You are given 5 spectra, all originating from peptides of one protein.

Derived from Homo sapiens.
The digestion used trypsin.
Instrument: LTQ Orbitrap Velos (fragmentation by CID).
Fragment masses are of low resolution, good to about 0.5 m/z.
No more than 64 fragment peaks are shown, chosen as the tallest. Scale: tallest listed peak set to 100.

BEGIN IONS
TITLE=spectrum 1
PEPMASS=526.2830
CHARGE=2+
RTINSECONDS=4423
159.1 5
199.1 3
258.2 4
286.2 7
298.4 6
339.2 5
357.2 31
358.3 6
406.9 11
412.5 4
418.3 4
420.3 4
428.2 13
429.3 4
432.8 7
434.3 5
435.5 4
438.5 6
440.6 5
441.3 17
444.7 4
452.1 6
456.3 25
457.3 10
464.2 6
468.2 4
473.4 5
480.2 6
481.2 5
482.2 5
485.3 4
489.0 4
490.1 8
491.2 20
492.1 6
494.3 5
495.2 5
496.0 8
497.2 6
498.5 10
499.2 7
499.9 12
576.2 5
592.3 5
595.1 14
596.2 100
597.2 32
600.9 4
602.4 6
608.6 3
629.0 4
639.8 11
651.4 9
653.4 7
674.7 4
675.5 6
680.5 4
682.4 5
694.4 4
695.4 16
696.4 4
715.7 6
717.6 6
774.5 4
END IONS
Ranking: {"GLWVPEGQR(+10)": "very high, 99%"}
Peak annotations: 159.1 (imm W), 339.2 (b(3)-H2O), 357.2 (b(3)), 358.3 (b(3) 13C), 428.2 (a(4)), 441.3 (y(7)++), 456.3 (b(4)), 457.3 (b(4) 13C), 499.2 (y(4)), 596.2 (y(5)), 597.2 (y(5) 13C), 682.4 (b(6)), 695.4 (y(6)), 696.4 (y(6) 13C)

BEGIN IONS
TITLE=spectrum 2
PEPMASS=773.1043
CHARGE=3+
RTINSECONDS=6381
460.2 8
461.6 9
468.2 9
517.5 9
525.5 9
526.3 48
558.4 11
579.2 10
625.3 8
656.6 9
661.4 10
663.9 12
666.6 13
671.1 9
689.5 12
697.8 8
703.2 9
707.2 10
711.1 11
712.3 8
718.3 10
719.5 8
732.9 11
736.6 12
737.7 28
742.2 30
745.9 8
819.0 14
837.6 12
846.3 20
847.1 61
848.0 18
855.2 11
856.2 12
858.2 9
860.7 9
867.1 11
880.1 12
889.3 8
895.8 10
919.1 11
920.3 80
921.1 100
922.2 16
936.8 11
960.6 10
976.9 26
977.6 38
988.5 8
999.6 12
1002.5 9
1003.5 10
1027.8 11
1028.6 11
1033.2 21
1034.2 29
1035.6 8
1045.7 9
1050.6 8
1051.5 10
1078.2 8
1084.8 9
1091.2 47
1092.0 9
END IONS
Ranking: {"K(+8)DLLFGSIVAVDEPTR(+10)PIYR(+10)": "very high, 99%"}
Peak annotations: 460.2 (b(4)-H2O), 558.4 (y(4)), 718.3 (y(12)++), 847.1 (y(15)++), 920.3 (y(16)++ or b(17)-H2O++), 1051.5 (y(8)), 1091.2 (y(19)++)

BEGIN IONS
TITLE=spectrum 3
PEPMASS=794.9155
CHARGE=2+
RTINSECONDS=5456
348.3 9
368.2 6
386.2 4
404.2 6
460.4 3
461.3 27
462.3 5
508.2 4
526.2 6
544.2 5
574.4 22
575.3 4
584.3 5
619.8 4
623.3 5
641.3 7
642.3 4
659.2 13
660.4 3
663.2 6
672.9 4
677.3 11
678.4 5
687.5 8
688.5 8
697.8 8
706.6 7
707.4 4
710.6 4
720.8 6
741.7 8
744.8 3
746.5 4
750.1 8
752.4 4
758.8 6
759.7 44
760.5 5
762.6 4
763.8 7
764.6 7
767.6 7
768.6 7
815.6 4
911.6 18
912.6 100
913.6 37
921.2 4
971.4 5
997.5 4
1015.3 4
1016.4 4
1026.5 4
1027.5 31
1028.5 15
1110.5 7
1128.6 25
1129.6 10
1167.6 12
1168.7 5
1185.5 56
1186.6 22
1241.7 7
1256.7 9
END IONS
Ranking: {"ASSSAGTDPQLLLYR(+10)": "very high, 99%"}
Peak annotations: 348.3 (y(2)), 386.2 (b(5)-H2O), 404.2 (b(5)), 461.3 (y(3) or b(6)), 544.2 (b(7)-H2O), 574.4 (y(4)), 575.3 (y(4) 13C), 659.2 (b(8)-H2O), 660.4 (b(8)-H2O 13C), 677.3 (b(8)), 678.4 (b(8) 13C), 687.5 (y(5)), 759.7 (y(14)++), 815.6 (y(6)), 912.6 (y(7)), 913.6 (y(7) 13C), 997.5 (b(11)-H2O), 1027.5 (y(8)), 1028.5 (y(8) 13C), 1128.6 (b(12) or y(9)), 1167.6 (y(10)-H2O), 1185.5 (y(10)), 1186.6 (y(10) 13C), 1241.7 (b(13)), 1256.7 (y(11))

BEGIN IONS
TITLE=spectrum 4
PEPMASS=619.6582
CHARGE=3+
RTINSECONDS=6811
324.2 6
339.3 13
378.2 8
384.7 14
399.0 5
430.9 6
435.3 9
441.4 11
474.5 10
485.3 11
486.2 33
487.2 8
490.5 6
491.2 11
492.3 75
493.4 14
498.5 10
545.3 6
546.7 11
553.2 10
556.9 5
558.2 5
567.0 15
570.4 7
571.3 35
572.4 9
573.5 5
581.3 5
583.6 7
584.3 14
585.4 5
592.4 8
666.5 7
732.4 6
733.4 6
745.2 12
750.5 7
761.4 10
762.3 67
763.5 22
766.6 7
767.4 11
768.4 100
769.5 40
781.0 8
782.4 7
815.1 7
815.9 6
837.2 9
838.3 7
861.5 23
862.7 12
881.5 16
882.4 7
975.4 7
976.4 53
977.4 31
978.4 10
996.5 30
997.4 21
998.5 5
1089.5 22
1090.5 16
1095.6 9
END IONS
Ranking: {"R(+10)GDFIYVDIFEGHLR(+10)": "very high, 99%"}
Peak annotations: 339.3 (b(3)), 384.7 (y(6)++), 435.3 (y(3)), 441.4 (y(7)++), 486.2 (b(4)), 487.2 (b(4) 13C), 492.3 (y(4)), 493.4 (y(4) 13C), 571.3 (a(5)), 581.3 (b(5)-H2O), 762.3 (b(6)), 763.5 (b(6) 13C), 768.4 (y(6)), 769.5 (y(6) 13C), 837.2 (b(14)++ or y(14)-H2O++), 861.5 (b(7)), 862.7 (b(7) 13C), 881.5 (y(7)), 882.4 (y(7) 13C), 976.4 (b(8)), 977.4 (b(8) 13C), 996.5 (y(8)), 997.4 (y(8) 13C), 1089.5 (b(9)), 1090.5 (b(9) 13C), 1095.6 (y(9))

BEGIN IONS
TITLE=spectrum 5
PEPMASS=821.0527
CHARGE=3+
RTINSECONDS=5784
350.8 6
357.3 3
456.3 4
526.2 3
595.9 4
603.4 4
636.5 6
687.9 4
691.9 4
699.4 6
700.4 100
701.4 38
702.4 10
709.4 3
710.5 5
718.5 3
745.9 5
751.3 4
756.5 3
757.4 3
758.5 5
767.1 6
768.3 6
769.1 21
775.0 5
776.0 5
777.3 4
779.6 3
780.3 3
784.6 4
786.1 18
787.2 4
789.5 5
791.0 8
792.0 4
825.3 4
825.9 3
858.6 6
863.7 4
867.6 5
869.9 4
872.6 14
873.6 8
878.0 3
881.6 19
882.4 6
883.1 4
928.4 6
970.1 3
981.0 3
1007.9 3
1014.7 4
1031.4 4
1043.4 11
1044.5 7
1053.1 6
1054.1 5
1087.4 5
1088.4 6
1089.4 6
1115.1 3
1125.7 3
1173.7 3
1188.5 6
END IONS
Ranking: {"LVYQHDDSETTEDDIPFVATR(+10)": "very high, 99%"}
Peak annotations: 456.3 (y(4)), 603.4 (y(5)), 687.9 (y(12)++), 700.4 (y(6)), 701.4 (y(6) 13C), 756.5 (b(6)), 872.6 (b(15)-H2O++), 881.6 (b(15)++), 928.4 (y(8)), 1043.4 (y(9) or y(18)++), 1087.4 (b(9)), 1188.5 (b(10))

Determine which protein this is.
Chondroitin sulfate proteoglycan 4 (CSPG4, Q6UVK1).